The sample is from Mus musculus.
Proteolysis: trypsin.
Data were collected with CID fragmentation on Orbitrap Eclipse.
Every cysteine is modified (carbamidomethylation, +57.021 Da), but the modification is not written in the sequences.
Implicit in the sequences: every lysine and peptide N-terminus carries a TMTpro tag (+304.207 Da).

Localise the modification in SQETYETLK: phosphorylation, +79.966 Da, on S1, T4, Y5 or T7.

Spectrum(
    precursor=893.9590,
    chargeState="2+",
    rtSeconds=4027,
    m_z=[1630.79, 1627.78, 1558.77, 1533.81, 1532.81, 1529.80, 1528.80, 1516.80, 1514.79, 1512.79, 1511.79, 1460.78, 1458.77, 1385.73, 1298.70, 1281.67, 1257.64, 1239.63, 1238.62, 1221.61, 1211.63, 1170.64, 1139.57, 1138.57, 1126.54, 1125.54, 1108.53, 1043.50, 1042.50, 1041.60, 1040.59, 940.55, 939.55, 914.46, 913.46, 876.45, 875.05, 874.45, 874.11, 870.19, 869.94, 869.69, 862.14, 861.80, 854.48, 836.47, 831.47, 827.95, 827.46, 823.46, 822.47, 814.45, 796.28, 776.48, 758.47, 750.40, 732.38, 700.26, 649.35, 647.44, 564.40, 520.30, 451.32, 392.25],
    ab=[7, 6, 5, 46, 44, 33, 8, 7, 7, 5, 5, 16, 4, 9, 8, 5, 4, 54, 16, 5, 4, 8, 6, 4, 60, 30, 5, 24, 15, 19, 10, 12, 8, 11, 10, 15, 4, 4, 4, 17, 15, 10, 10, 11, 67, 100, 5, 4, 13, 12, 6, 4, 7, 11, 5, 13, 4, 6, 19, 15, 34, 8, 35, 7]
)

T7 is the modified position, so the peptide reads SQETYET(ph)LK. Agreement with b5 at 913.46 and b6 at 1042.50 is found for T7 but not for Y5. The assignment to T7 agrees with b4 at 750.40, b5 at 913.46 and b6 at 1042.50, while the assignment to T4 does not. The ions b4 at 750.40, b5 at 913.46 and b6 at 1042.50 fit T7 and not S1.

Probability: 99%
Labelled peaks: 392.25 is b1; 451.32 is y1; 520.30 is b2; 564.40 is y2; 647.44 is y3-H3PO4; 649.35 is b3; 732.38 is b4-H2O; 750.40 is b4; 776.48 is y4-H3PO4; 913.46 is b5; 914.46 is b5 iso1; 939.55 is y5-H3PO4; 1040.59 is y6-H3PO4; 1042.50 is b6; 1125.54 is b7-H3PO4; 1138.57 is y6; 1238.62 is b8-H3PO4